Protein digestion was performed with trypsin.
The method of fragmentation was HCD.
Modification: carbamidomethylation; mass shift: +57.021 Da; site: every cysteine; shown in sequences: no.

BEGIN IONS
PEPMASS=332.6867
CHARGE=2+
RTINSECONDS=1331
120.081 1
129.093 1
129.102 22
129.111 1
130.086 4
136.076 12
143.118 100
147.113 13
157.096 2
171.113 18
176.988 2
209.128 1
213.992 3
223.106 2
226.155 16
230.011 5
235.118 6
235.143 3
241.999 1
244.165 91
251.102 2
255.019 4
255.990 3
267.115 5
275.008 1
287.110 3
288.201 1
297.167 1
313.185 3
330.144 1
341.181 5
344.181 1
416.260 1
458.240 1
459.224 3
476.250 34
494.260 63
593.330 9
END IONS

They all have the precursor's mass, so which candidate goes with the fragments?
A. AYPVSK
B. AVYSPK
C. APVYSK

AVYSPK (B).

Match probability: 85%
Labelled peaks:
* 147.113 = y1
* 244.165 = y2
* 494.260 = y4
* 593.330 = y5
* 297.167 = y5++
* 171.113 = b2
* 129.102 = y1-H2O
* 130.086 = y1-NH3
* 226.155 = y2-H2O
* 313.185 = y3-H2O
* 476.250 = y4-H2O
* 143.118 = a2
* 223.106 = internal YS-CO
* 251.102 = internal YS
* 136.076 = immonium Y